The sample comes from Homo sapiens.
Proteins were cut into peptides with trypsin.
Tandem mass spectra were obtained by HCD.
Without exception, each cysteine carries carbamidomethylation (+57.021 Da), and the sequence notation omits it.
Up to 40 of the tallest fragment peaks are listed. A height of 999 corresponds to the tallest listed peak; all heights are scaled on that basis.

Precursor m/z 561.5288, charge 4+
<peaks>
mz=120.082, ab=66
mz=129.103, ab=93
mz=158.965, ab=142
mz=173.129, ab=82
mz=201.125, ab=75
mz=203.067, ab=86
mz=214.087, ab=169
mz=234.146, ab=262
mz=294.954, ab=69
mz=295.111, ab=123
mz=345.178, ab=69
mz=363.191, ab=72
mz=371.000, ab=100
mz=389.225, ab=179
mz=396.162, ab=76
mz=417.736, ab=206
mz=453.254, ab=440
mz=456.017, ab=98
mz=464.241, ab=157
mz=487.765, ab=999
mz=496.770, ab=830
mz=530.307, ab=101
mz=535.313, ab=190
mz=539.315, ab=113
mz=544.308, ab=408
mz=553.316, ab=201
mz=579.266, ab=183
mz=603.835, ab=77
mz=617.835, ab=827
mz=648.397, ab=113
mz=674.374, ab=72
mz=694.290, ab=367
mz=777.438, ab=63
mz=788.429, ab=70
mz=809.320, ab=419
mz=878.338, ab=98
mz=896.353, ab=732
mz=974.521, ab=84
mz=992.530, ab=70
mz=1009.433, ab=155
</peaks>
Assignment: RQLHLEGASLELSDDDTESK
Confidence: 99%
Elemental formula: C92H151N27O38
Precursor error: +6.6 ppm
Bond coverage: 15 of 19
Taxon: Homo sapiens
Neutral mass: 2242.086 Da
Ions assigned: [(129.10, "y1-H2O"), (173.13, "internal SL-CO"), (201.13, "internal SL"), (203.07, "internal SD"), (234.15, "y2"), (345.18, "y3-H2O"), (363.19, "y3"), (389.23, "b6++"), (396.16, "y7-H2O++"), (417.74, "b7++"), (453.25, "b8++"), (464.24, "y4"), (487.77, "b9-H2O++"), (496.77, "b9++"), (535.31, "b4"), (544.31, "b10-H2O++"), (553.32, "b10++"), (579.27, "y5"), (617.84, "b11++"), (648.40, "b5"), (674.37, "b12++"), (694.29, "y6"), (777.44, "b6"), (809.32, "y7"), (878.34, "y8-H2O"), (896.35, "y8"), (974.52, "b9-H2O"), (992.53, "b9"), (1009.43, "y9")]